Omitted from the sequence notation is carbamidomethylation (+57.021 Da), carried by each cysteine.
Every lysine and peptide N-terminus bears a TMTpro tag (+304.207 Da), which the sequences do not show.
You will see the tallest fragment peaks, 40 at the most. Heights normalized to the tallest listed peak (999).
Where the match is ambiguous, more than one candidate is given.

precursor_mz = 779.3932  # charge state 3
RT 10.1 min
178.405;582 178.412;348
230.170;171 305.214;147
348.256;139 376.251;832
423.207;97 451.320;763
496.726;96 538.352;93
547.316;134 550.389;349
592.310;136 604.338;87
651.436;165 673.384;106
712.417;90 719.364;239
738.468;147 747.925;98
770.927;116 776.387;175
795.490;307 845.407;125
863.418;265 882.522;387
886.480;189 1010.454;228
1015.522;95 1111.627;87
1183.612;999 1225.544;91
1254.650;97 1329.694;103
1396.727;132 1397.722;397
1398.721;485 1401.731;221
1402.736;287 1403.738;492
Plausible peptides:
1) GANGDGSM(+15.99)SQTQSGSTVK - 0.99
Modifications: oxidation on M8 | Calculated monoisotopic mass: 2335.1571 Da | Precursor error: +0.3 ppm | Protein match: Protease 1 (P15636) | Position in protein: 294-311 | Neutral mass: 2335.158 Da | Cleavage: one end was not made by the enzyme | Residues the ladder does not order: G1-N3, S9-Q10, T11-Q12
Assigned peaks:
| m/z | ion |
|---|---|
| 305.214 | cleaved tag |
| 451.320 | y1 |
| 547.316 | b3 |
| 550.389 | y2 |
| 604.338 | b4 |
| 651.436 | y3 |
| 719.364 | b5 |
| 738.468 | y4 |
| 776.387 | b6 |
| 795.490 | y5 |
| 845.407 | b7-H2O |
| 863.418 | b7 |
| 882.522 | y6 |
| 1010.454 | b8 |
| 1111.627 | y8 |
| 1225.544 | b10 |

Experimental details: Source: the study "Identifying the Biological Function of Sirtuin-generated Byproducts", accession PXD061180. This sample is of Homo sapiens origin. Sample conditions: strain: HCT116; material: cell lysate; extract: soluble fraction after 48-58 °C heat gradient; multiplexed treatments: water control, O-acetyl-ADP-ribose, ADP-ribose, nicotinamide, NAD, AMP (1 mM each). For digestion, trypsin was used. Acquired on Orbitrap Fusion Lumos with HCD.